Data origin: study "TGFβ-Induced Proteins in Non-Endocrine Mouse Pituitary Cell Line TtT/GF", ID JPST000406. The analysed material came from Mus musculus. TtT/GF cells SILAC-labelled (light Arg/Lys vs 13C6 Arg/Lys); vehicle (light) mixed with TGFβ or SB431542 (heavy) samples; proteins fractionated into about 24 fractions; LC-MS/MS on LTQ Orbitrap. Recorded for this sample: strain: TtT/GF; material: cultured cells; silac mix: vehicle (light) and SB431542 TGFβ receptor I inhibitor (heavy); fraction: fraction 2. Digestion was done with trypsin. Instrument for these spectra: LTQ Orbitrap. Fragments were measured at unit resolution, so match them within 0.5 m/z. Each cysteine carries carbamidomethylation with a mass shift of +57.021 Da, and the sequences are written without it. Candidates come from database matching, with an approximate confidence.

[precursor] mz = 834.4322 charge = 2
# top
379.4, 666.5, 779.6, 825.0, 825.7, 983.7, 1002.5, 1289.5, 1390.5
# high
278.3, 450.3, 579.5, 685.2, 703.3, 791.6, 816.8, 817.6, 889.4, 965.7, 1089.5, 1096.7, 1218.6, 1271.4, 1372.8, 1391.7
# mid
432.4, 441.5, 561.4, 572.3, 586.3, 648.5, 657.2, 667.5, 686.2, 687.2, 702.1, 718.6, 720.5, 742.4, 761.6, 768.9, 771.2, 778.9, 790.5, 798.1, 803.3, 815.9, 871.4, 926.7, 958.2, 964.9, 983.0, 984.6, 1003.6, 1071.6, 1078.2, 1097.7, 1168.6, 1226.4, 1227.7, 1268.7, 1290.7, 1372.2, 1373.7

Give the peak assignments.
y2 278.3 | y3 379.4 | y4 450.3 | y5 579.5 | y6 666.5 | y7 779.6 | y8 926.7 | y9 983.7 | y10 1096.7 | b5 572.3 | b6 685.2 | b7 742.4 | b8 889.4 | b9 1002.5 | b10 1089.5 | b11 1218.6 | b12 1289.5 | b13 1390.5 | b8-H2O 871.4 | b10-H2O 1071.6 | a6 657.2 | precursor-H2O++ 825.7 | y6 iso1 667.5 | b6 iso1 686.2 | y9 iso1 984.6 | b9 iso1 1003.6 | y10 iso1 1097.7 | b12 iso1 1290.7 | b13 iso1 1391.7

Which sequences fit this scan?
VDDEILGFISEATPR[Label:13C(6)] - 99%

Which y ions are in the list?
y2, y3, y4, y5, y6, y7, y8, y9 and y10.

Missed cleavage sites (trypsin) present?
Zero.